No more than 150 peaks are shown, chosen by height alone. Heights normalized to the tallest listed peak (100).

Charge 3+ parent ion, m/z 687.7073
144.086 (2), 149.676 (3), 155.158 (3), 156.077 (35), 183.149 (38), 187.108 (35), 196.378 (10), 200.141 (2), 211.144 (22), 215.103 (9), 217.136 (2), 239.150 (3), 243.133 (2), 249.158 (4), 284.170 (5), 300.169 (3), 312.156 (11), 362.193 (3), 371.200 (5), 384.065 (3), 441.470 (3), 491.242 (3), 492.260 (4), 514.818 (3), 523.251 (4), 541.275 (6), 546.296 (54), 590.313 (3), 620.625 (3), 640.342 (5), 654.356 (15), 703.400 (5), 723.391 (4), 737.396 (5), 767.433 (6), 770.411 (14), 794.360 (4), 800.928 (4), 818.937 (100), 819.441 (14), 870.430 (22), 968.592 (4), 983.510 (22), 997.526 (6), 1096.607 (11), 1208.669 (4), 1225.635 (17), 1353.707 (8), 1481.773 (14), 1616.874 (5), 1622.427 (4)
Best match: DVPLPPFGQLTEIIEQKH
Reliability: confident
Could also be: none close
Modified residues: none
Formula: C95H149N23O28
Calculated monoisotopic mass: 2060.0942 Da
Neutral mass: 2060.100 Da
Cleavage: one end was not made by the enzyme
Assigned peaks: 156.077 (y1), 183.149 (int. PL-CO), 187.108 (a2), 211.144 (int. PL), 215.103 (b2), 243.133 (int. EI), 284.170 (y2), 312.156 (b3), 541.275 (y4), 640.342 (int. PPFGQL), 654.356 (y5), 767.433 (y6), 770.411 (y13 2+), 818.937 (y14 2+), 819.441 (y14 2+ 13C), 997.526 (y8)

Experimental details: In terms of species, the sample is from Sordaria macrospora. Experimental condition: strain: R19027 (wild type); genotype: wild type; genome: PRJNA391581; material: mycelium; time: 7 days; medium: BMM liquid medium; method: trypsin digestion, pH 8. Digest: trypsin.